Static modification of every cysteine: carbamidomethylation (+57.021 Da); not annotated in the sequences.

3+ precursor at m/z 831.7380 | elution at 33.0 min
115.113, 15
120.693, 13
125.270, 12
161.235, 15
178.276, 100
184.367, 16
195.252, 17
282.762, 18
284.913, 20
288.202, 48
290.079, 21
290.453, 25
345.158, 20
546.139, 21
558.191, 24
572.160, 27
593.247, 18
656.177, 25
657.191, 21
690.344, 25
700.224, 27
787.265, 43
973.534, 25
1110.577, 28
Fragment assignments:
mz,ion
288.20,y2
690.34,y6
973.53,y9
1110.58,y10
345.16,b3
Putative IDs: {"IACEPSPSANNEIHVAISAEDIR": "toss-up, 60%"}

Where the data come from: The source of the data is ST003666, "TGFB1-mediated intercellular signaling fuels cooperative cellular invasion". Source species: Homo sapiens. Conditions of this sample: material: conditioned medium; strain: leader subpopulation. The enzyme used for digestion was trypsin. Instrument: Thermo Orbitrap Fusion Lumos Tribrid, HCD.